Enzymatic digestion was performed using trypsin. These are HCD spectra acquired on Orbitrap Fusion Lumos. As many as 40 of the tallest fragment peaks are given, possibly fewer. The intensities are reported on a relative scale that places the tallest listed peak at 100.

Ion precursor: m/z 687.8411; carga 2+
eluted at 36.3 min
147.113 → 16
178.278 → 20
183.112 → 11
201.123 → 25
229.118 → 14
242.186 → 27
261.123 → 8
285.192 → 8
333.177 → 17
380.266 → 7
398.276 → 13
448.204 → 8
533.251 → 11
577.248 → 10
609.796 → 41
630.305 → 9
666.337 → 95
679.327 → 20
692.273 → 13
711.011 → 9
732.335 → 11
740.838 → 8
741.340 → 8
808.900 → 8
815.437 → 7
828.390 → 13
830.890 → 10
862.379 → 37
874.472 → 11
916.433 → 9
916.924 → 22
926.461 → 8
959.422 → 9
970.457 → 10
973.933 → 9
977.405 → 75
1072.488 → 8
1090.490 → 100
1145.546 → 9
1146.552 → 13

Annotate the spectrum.
147.113 y1 +K | 333.177 y3 +GE | 448.204 y4 +D | 577.248 y5 +E | 692.273 y6 +D | 862.379 y8 +GL | 977.405 y9 +D | 1090.490 y10 +L | 609.796 y11(2+) +K | 285.192 b2 +(+43.01)-LK | 398.276 b3 +L | 1072.488 y10-H2O | 380.266 b3-H2O | 679.327 prec-NH3(2+) | 201.123 int(LD-CO) | 229.118 int(LD) | 242.186 int(KL)

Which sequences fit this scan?
(+43.01)-LKLDGLDEDGEK (prob. 0.90)

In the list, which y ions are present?
y1, y3, y4, y5, y6, y8, y9, y10 and y11.

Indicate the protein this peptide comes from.
Alpha-2-macroglobulin receptor-associated protein (LRPAP1, P30533, Homo sapiens), residues 96 to 107.

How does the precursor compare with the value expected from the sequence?
Calculated m/z: 687.8410; error: +0.2 ppm.

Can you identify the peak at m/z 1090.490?
m/z 1090.490: y10, the last 10 residues (LDGLDEDGEK), charge 1+.